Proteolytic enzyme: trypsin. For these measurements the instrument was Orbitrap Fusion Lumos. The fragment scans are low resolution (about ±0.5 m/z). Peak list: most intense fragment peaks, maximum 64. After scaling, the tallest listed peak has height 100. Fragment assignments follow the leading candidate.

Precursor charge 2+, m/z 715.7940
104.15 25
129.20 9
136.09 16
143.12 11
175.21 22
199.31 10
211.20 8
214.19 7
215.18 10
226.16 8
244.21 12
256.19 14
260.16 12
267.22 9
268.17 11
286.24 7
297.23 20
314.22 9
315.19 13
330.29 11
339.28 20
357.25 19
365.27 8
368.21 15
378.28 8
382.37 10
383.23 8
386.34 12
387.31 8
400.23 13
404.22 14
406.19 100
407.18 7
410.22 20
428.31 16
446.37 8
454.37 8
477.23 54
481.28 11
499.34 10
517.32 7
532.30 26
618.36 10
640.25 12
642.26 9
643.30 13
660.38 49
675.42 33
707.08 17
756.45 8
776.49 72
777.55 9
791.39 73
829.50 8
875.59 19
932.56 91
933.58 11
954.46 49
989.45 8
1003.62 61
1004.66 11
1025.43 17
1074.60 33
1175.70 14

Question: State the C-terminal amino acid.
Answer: Arginine, R.

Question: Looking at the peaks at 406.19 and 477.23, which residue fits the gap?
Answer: The residue matching the gap of 71.04 is alanine (A), residue mass 71.04.

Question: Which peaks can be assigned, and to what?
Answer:
  175.21 y(1) +R
  404.22 y(3) +ND
  532.30 y(4) +Q
  660.38 y(5) +Q
  791.39 y(6) +M
  954.46 y(7) +Y
  1025.43 y(8) +A
  406.19 b(3) +(-17.03)-QYM
  477.23 b(4) +A
  640.25 b(5) +Y
  643.30 y(5)-NH3
  378.28 a(3)
  707.08 precursor-H2O++
  104.15 immonium M
  136.09 immonium Y
  407.18 b(3) iso1

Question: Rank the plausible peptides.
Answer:
1. (-17.03)-QYMAYMQQNDR [0.99]

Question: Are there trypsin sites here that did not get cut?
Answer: Count: 0.

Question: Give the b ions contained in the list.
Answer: b3, b4 and b5.

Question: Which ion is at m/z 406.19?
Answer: That peak, m/z 406.19, is b(3): the first 3 residues (QYM), charge 1+.

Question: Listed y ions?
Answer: y1, y3, y4, y5, y6, y7 and y8.